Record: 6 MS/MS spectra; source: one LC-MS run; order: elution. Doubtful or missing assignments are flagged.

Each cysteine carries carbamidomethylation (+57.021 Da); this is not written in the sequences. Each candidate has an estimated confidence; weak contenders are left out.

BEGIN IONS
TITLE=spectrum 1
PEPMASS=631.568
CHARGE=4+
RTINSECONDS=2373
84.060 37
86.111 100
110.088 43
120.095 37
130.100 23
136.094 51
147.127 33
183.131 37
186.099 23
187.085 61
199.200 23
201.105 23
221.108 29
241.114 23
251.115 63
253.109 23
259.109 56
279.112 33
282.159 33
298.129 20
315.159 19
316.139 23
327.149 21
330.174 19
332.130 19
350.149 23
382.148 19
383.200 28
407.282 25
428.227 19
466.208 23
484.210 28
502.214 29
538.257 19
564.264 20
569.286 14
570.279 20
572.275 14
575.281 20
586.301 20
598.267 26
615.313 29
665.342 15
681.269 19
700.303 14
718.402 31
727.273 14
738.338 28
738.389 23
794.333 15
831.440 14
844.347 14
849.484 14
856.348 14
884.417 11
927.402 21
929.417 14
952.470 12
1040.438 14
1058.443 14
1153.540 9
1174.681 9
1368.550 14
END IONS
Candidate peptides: not identified

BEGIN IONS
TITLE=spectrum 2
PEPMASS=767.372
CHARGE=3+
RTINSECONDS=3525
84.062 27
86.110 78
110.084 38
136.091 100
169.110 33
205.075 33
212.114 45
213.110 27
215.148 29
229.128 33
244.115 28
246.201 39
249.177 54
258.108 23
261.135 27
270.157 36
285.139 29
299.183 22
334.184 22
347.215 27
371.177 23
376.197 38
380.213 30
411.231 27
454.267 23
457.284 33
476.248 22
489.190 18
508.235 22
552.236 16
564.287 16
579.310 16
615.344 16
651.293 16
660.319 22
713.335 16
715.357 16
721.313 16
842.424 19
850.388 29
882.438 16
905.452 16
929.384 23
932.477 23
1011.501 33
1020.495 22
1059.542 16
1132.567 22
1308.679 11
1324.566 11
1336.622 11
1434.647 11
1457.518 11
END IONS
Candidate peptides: unidentified

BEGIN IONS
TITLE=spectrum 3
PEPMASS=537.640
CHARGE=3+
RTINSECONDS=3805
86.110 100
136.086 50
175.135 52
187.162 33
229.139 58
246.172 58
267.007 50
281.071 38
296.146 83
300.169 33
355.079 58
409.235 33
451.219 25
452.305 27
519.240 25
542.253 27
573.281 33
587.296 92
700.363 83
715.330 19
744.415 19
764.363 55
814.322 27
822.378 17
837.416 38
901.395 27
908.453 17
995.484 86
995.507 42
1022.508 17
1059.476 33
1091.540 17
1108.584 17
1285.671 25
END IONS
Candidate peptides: unidentified

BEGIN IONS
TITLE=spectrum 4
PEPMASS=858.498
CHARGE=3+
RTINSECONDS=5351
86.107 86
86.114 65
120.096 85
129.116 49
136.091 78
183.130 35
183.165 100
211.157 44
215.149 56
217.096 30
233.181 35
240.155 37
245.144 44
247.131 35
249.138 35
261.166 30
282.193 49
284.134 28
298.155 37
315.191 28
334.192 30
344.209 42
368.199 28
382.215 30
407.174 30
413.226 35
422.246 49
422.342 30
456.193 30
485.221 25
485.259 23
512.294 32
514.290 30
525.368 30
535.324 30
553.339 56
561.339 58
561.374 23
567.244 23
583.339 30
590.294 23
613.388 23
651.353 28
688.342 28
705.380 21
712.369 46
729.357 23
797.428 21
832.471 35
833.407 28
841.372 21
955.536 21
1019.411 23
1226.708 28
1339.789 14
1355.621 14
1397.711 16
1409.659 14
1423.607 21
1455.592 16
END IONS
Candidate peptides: unidentified

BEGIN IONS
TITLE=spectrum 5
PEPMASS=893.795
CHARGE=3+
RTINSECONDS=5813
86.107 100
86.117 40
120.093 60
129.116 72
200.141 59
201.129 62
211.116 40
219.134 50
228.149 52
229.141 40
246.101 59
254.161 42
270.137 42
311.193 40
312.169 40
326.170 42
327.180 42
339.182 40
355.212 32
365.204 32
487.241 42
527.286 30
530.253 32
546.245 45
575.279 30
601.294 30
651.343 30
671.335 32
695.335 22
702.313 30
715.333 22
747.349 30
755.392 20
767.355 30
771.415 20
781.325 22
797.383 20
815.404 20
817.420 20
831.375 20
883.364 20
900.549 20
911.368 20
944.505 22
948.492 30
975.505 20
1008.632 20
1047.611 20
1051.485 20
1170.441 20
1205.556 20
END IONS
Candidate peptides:
1. DIPGRNQPMYGLGVMTGYKHFIGK, weak
Interpreted peaks: 129.116 -> R immonium | 201.129 -> a2 | 327.180 -> b6^2 | 326.170 -> b3 | 815.404 -> b15^2

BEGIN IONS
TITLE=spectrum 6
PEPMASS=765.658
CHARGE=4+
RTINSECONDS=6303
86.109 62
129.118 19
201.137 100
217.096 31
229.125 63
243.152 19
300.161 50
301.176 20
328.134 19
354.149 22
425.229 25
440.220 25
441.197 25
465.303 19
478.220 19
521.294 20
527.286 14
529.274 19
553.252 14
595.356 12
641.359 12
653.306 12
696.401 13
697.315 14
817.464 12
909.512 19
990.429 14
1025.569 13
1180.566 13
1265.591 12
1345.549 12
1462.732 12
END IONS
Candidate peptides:
1. NNATNSIDIEITSLLRDNQSFPLTSPAK, very weak
Interpreted peaks: 529.274 -> y10-H2O^2 | 697.315 -> b7-H2O | 696.401 -> y7-NH3

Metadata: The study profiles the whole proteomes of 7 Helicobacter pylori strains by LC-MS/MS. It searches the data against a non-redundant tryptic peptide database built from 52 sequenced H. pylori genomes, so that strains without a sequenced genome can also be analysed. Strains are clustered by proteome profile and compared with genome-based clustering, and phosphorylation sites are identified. Experimental condition: organism: Helicobacter pylori. The digestion used trypsin.